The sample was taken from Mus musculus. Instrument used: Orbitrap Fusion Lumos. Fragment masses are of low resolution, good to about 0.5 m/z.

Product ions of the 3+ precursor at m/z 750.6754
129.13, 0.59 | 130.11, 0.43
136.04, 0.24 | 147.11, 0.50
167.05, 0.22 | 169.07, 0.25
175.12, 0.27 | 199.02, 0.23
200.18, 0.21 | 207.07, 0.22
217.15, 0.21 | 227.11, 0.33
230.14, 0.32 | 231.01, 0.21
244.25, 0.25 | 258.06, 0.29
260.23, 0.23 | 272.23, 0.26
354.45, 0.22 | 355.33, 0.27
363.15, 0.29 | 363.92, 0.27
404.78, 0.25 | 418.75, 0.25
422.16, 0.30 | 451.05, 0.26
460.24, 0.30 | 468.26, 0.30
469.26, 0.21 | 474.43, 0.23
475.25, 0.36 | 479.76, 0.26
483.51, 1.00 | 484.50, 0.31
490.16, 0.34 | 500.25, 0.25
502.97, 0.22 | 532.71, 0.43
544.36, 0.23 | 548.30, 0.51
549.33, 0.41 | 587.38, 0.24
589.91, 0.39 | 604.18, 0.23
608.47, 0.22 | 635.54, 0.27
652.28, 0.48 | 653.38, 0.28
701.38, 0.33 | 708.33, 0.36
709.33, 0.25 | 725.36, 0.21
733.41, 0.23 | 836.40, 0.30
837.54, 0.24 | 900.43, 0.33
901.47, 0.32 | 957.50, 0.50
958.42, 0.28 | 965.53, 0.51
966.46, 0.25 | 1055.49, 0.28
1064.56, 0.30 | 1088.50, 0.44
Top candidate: KGHVQSAQEVMGPES[Phospho]DTELK
Posterior probability: 80%
Next best: KGHVQSAQEVMGPESDT[Phospho]ELK (confidence 15%)
The fragments leave the site open.
Measured neutral mass: 2249.004 Da
Marked peaks (first sequence): 129.13 y1-H2O; 147.11 y1; 169.07 b2-NH3; 260.23 y2; 418.75 b8^2; 422.16 b4; 483.51 b9^2; 490.16 y4; 532.71 b10^2; 836.40 b8; 900.43 y8-H3PO4; 957.50 y9-H3PO4; 958.42 y9-H3PO4 iso1; 965.53 b9; 966.46 b9 iso1; 1055.49 y9; 1064.56 b10